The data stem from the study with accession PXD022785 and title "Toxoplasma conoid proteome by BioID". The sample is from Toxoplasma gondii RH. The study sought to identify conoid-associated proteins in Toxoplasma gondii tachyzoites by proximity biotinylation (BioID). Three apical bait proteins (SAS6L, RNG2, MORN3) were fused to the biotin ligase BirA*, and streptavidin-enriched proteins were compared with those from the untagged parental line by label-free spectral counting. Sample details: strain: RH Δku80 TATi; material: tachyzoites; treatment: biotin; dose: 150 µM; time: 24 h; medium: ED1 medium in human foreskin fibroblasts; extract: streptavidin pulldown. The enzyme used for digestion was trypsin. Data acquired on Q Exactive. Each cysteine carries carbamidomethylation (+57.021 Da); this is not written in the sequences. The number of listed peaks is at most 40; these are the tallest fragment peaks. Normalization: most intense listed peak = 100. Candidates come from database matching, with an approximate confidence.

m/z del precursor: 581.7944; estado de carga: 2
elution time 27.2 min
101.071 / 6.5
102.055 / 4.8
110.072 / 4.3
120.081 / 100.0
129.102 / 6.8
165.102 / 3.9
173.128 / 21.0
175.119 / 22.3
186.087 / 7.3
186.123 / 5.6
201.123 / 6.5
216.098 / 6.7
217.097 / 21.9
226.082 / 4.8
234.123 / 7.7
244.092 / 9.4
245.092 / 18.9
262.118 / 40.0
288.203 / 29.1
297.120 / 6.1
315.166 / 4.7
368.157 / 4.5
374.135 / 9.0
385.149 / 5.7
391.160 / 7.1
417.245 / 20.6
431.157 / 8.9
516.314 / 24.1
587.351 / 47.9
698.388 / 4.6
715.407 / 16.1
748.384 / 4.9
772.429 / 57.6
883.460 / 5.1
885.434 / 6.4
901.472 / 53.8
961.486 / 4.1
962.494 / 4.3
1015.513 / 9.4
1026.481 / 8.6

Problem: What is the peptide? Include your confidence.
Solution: FNEGQAVEIR
Confidence: 0.99
Next best: nothing close

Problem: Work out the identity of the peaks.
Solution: {"120.081": "Imm-F", "772.429": "y7", "901.472": "y8", "587.351": "y5", "262.118": "b2", "288.203": "y2", "516.314": "y4", "175.119": "y1", "417.245": "y3", "245.092": "b2-17", "715.407": "y6", "1015.513": "y9", "244.092": "NE internal", "374.135": "b3-17", "431.157": "b4-17", "234.123": "a2", "186.087": "GQ internal", "391.160": "b3", "216.098": "NE-28 internal", "101.071": "Imm-Q", "883.460": "y8-18", "102.055": "Imm-E", "226.082": "NE-18 internal", "698.388": "y6-17"}